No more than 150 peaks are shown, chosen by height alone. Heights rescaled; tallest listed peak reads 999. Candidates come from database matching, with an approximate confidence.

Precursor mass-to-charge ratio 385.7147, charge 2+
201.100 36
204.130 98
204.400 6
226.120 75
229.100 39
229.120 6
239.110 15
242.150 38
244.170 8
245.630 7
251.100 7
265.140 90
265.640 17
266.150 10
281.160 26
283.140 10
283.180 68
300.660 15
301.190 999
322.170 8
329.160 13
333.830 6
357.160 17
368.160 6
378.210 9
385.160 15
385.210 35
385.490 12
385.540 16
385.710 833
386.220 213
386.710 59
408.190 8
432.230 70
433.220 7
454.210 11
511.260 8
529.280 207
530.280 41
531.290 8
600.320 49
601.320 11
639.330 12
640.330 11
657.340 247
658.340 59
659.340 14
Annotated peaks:
* 226.120 = internal GAP
* 229.100 = internal PM
* 242.150 = b3
* 265.140 = y5 2+
* 265.640 = y5 2+ iso1
* 300.660 = y6 2+
* 301.190 = y3
* 357.160 = internal GAPM
* 432.230 = y4
* 529.280 = y5
* 530.280 = y5 iso1
* 600.320 = y6
* 601.320 = y6 iso1
* 657.340 = y7
* 658.340 = y7 iso1
* 659.340 = y7 iso2
Peptide: IGAPMPGK, probability 0.99
Mods: none
Chemical formula: C34H59N9O9S
Calculated mass: 769.4156 Da
Backbone bonds with an ion: 5 of 7
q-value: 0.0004
From protein: Pyruvate carboxylase, mitochondrial (Pc, P52873)
Location: 1112-1119
Observed mass: 769.415 Da
Cleavage: one end was not made by the enzyme

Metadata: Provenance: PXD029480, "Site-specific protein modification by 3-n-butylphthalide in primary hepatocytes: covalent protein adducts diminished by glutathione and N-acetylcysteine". The origin of the sample is Rattus norvegicus. Protease: trypsin. The mass spectrometer used for acquisition was Q Exactive HF-X.